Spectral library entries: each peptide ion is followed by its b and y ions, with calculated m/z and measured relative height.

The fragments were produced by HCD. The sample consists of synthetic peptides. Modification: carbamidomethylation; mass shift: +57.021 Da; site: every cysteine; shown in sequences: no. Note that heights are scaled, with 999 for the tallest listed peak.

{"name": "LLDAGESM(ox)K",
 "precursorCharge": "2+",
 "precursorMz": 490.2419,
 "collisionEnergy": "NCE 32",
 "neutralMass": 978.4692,
 "peakList": {"147.113": [190, "y1"], "227.175": [354, "b2"], "294.148": [59, "y2"], "342.202": [152, "b3"], "381.180": [182, "y3"], "433.700": [34, "y8^2"], "510.223": [29, "y4"], "567.244": [214, "y5"], "638.281": [306, "y6"], "753.308": [999, "y7"], "866.392": [219, "y8"]}}

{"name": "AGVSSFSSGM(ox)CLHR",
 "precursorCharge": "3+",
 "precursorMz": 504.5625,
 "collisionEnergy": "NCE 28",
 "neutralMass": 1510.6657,
 "peakList": {"129.066": [77, "b2"], "175.119": [130, "y1"], "228.134": [96, "b3"], "312.178": [85, "y2"], "315.166": [47, "b4"], "402.198": [22, "b5"], "425.262": [30, "y3"], "438.694": [47, "y7^2"], "482.210": [159, "y8^2"], "555.745": [212, "y9^2"], "585.293": [103, "y4"], "599.261": [283, "y10^2"], "642.777": [999, "y11^2"], "692.311": [123, "y12^2"], "720.822": [193, "y13^2"], "789.349": [66, "y6"], "876.381": [69, "y7"], "963.414": [101, "y8"]}}

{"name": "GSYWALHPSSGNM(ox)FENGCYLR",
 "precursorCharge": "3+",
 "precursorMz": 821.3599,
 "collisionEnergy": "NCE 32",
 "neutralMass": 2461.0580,
 "peakList": {"145.061": [59, "b2"], "175.119": [262, "y1"], "288.203": [142, "y2"], "308.124": [55, "b3"], "451.266": [174, "y3"], "494.203": [76, "b4"], "565.241": [118, "b5"], "611.297": [125, "y4"], "629.286": [67, "b12^2"], "668.318": [429, "y5"], "678.325": [77, "b6"], "702.804": [35, "b13^2"], "782.361": [999, "y6"], "815.383": [265, "b7"], "824.348": [184, "y14^2"], "892.878": [38, "y15^2"], "911.404": [763, "y7"], "984.938": [54, "y17^2"], "1058.472": [542, "y8"], "1077.978": [34, "y18^2"], "1205.508": [41, "y9"], "1257.565": [135, "b12"], "1647.689": [104, "y14"]}}

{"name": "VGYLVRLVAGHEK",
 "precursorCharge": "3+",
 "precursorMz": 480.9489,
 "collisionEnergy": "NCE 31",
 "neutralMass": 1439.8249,
 "peakList": {"147.113": [79, "y1"], "157.097": [86, "b2"], "276.155": [40, "y2"], "320.160": [39, "b3"], "413.214": [14, "y3"], "455.267": [53, "y8^2"], "470.236": [32, "y4"], "504.801": [120, "y9^2"], "541.273": [49, "y5"], "561.343": [231, "y10^2"], "640.341": [25, "y6"], "642.875": [336, "y11^2"], "671.385": [999, "y12^2"], "801.498": [23, "b7"]}}

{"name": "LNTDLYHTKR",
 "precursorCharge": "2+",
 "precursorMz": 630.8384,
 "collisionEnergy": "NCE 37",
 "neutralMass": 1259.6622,
 "peakList": {"175.119": [710, "y1"], "228.134": [582, "b2"], "303.214": [176, "y2"], "329.182": [36, "b3"], "352.696": [52, "y5^2"], "404.262": [458, "y3"], "409.238": [205, "y6^2"], "444.209": [208, "b4"], "466.751": [101, "y7^2"], "517.275": [140, "y8^2"], "541.320": [863, "y4"], "574.296": [147, "y9^2"], "704.384": [999, "y5"], "817.468": [796, "y6"], "932.495": [571, "y7"], "1033.542": [679, "y8"], "1147.585": [227, "y9"]}}

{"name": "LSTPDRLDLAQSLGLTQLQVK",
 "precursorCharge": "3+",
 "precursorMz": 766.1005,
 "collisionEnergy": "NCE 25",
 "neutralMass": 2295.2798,
 "peakList": {"147.113": [87, "y1"], "201.123": [69, "b2"], "246.181": [82, "y2"], "302.171": [11, "b3"], "358.719": [15, "y6^2"], "374.240": [97, "y3"], "415.261": [15, "y7^2"], "443.771": [11, "y8^2"], "487.324": [102, "y4"], "500.314": [57, "y9^2"], "506.277": [30, "b9^2"], "541.796": [40, "b10^2"], "543.830": [34, "y10^2"], "605.825": [154, "b11^2"], "607.859": [46, "y11^2"], "615.382": [134, "y5"], "649.341": [229, "b12^2"], "670.352": [23, "b6"], "705.883": [52, "b13^2"], "716.430": [397, "y6"], "734.394": [156, "b14^2"], "757.433": [23, "y14^2"], "783.436": [15, "b7"], "790.936": [30, "b15^2"], "829.514": [167, "y7"], "841.460": [44, "b16^2"], "886.536": [999, "y8"], "898.463": [49, "b8"], "905.489": [27, "b17^2"], "962.031": [32, "b18^2"], "998.065": [123, "y18^2"], "999.620": [148, "y9"], "1011.547": [82, "b9"], "1026.060": [29, "b19^2"], "1048.589": [49, "y19^2"], "1075.594": [26, "b20^2"], "1082.584": [167, "b10"], "1086.652": [192, "y10"], "1092.105": [17, "y20^2"], "1210.643": [72, "b11"], "1214.710": [27, "y11"], "1297.675": [48, "b12"], "1410.759": [17, "b13"], "1467.780": [19, "b14"]}}